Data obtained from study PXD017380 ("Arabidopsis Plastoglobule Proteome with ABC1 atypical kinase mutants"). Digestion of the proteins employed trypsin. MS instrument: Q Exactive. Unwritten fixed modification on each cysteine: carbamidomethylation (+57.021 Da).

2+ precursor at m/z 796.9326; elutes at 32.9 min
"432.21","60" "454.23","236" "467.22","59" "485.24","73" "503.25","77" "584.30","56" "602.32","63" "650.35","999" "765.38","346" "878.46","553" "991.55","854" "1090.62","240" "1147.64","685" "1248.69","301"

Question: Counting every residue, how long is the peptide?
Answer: Peptide length = 16 residues.

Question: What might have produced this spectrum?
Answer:
* VASSTGVILDPVYSGK - very high

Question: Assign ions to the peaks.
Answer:
m/z 454.23: y4
m/z 650.35: y6
m/z 765.38: y7
m/z 878.46: y8
m/z 991.55: y9
m/z 1090.62: y10
m/z 1147.64: y11
m/z 1248.69: y12
m/z 503.25: b6
m/z 602.32: b7
m/z 485.24: b6-H2O
m/z 584.30: b7-H2O

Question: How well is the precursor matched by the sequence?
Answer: The m/z calculates to 796.9301, so the error is +3.1 ppm.

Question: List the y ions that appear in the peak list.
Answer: y4, y6, y7, y8, y9, y10, y11 and y12.